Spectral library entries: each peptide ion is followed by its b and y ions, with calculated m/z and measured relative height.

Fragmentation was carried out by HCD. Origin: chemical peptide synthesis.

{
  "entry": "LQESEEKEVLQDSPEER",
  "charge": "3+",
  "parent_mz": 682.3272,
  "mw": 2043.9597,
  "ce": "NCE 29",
  "mass_to_charge": [175.119,242.150,265.632,304.162,371.193,430.691,433.204,487.233,530.257,536.761,617.289,657.333,665.336,714.846,716.310,729.857,732.316,794.378,837.894,844.405,860.374,902.416,966.445,973.458,1072.516,1185.600,1201.570,1329.664],
  "RelativeIntensity": [10,46,5,11,7,3,3,5,24,4,45,3,11,3,3,9,49,5,34,3,41,100,6,38,26,5,14,4],
  "assignment": ["y1","b2","y4++","y2","b3","y7++","y3","y8++","y4","b9++","y5","b11++","y11++","b12++","b6","y12++","y6","y13++","y14++","b7","y7","y15++","y16++","y8","b9","b10","y10","y11"]
}

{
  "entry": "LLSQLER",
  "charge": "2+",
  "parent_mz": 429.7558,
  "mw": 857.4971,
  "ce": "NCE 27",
  "mass_to_charge": [175.119,227.175,304.162,314.207,316.672,373.214,417.246,545.304,632.336,745.420],
  "RelativeIntensity": [5,15,3,1,2,1,8,7,100,14],
  "assignment": ["y1","b2","y2","b3","y5++","y6++","y3","y4","y5","y6"]
}

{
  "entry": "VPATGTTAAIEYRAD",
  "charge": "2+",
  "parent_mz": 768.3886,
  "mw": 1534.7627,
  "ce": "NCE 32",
  "mass_to_charge": [197.128,205.082,268.166,361.183,369.213,426.235,524.246,527.282,628.330,634.810,653.289,666.351,699.367,701.870,718.854,766.373,770.404,837.410,883.488,908.447,1009.495,1012.531,1110.543,1167.564,1268.612,1339.649,1436.702],
  "RelativeIntensity": [62,2,31,10,18,6,49,4,2,2,39,3,4,2,100,38,5,61,2,52,58,2,30,73,75,62,10],
  "assignment": ["b2","y2","b3","y3","b4","b5","y4","b6","b7","y12++","y5","b13++","b8","b14++","y14++","y6","b9","y7","b10","y8","y9","b11","y10","y11","y12","y13","y14"]
}

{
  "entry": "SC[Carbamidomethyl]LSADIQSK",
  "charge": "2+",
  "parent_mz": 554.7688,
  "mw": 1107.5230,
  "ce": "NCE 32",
  "mass_to_charge": [147.113,234.145,248.070,361.154,362.203,448.186,475.287,511.253,590.314,634.250,661.352,748.384,861.468],
  "RelativeIntensity": [3,15,95,11,22,3,23,3,16,1,26,100,78],
  "assignment": ["y1","y2","b2","b3","y3","b4","y4","y9++","y5","b6","y6","y7","y8"]
}

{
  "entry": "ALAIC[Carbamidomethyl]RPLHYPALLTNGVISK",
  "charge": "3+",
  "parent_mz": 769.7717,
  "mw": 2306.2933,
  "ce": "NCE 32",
  "mass_to_charge": [147.113,185.128,234.145,256.166,347.229,369.250,448.263,516.792,529.280,556.837,598.324,617.362,646.850,682.369,685.381,718.409,738.911,795.453,831.493,895.518,902.998,931.509,944.578,970.033,981.043,1015.615,1026.575,1032.577,1062.093,1112.667,1195.641,1275.731],
  "RelativeIntensity": [33,58,57,39,29,5,6,100,5,23,42,13,13,22,22,43,24,10,39,33,5,18,30,15,12,21,8,54,20,91,46,7],
  "assignment": ["y1","b2","y2","b3","y3","b4","b8++","b9++","b5","y11++","b10++","y6","b11++","b12++","b6","y7","b13++","b14++","y8","b8","b16++","b17++","y9","y17++","b18++","y10","y18++","b9","y19++","y11","b10","y12"]
}

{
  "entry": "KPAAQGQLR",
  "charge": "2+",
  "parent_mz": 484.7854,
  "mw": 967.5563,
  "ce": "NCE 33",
  "mass_to_charge": [175.119,226.155,297.192,368.229,416.262,420.738,473.283,601.342,672.379,681.368,743.416,794.452,840.469],
  "RelativeIntensity": [10,6,4,2,2,42,11,11,33,2,51,2,100],
  "assignment": ["y1","b2","b3","b4","y3","y8++","y4","y5","y6","b7","y7","b8","y8"]
}

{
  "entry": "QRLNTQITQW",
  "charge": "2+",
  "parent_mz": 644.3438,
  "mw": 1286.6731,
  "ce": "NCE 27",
  "mass_to_charge": [205.097,285.167,307.174,333.156,371.204,398.251,427.746,434.203,478.270,512.294,542.299,547.287,613.342,741.400,854.484,955.532,1083.591],
  "RelativeIntensity": [28,5,2,26,27,2,12,18,24,9,9,3,16,70,100,76,61],
  "assignment": ["y1","b2","b5++","y2","b6++","b3","b7++","y3","b8++","b4","b9++","y4","b5","b6","b7","b8","b9"]
}

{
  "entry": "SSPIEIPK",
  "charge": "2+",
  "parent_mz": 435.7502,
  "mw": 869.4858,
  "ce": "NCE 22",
  "mass_to_charge": [175.071,244.166,348.718,392.234,486.292,599.376,696.429],
  "RelativeIntensity": [12,2,100,3,2,2,27],
  "assignment": ["b2","y2","y6++","y7++","y4","y5","y6"]
}

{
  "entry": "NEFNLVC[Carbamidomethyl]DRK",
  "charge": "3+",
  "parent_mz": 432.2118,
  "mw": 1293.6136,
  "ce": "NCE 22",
  "mass_to_charge": [152.111,244.093,289.639,303.214,339.174,391.161,395.716,418.241,452.737,505.204,526.271,578.271,590.793,618.288,677.340,790.424],
  "RelativeIntensity": [6,15,19,5,15,3,19,3,57,2,100,24,21,4,7,3],
  "assignment": ["y2++","b2","y4++","y2","y5++","b3","y6++","y3","y7++","b4","y8++","y4","y9++","b5","y5","y6"]
}

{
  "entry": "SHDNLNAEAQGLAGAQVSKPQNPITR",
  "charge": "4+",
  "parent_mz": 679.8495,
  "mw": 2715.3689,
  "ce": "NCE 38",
  "mass_to_charge": [175.119,225.098,276.167,284.130,340.125,341.151,376.670,413.233,441.191,454.168,476.710,477.280,486.303,520.796,567.252,569.250,570.330,600.346,669.878,681.295,698.389,733.907,752.332,818.960,825.458,881.375,952.412,953.553,1040.585,1080.470,1137.492,1267.712],
  "RelativeIntensity": [28,18,3,5,4,4,4,3,5,14,4,3,18,3,20,10,4,7,4,21,9,9,21,7,100,17,6,8,36,3,7,5],
  "assignment": ["y1","b2","y2","b5++","b3","b6++","b7++","y7++","b8++","b4","b9++","y8++","y4","y9++","b5","b11++","y10++","y5","y12++","b6","y13++","y14++","b7","y16++","y7","b8","b9","y8","y9","b10","b11","y11"]
}

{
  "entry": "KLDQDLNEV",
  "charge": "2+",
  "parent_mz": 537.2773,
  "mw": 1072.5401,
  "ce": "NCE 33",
  "mass_to_charge": [118.086,242.186,243.140,247.129,300.653,357.213,361.172,478.738,485.272,600.299,713.383,827.426,956.468],
  "RelativeIntensity": [48,9,3,5,5,15,3,12,12,100,43,54,27],
  "assignment": ["y1","b2","b4++","y2","b5++","b3","y3","b8++","b4","b5","b6","b7","b8"]
}

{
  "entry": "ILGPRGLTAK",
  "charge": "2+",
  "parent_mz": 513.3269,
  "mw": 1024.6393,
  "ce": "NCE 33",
  "mass_to_charge": [147.113,218.150,227.175,284.197,319.198,371.732,400.243,456.785,489.303,537.351,594.372,645.404,707.456,742.457,799.478,808.504,879.541,912.562],
  "RelativeIntensity": [50,21,16,2,7,3,19,41,2,2,6,2,11,8,100,33,38,36],
  "assignment": ["y1","y2","b2","b3","y3","y7++","y8++","y9++","y5","b5","b6","y6","b7","y7","y8","b8","b9","y9"]
}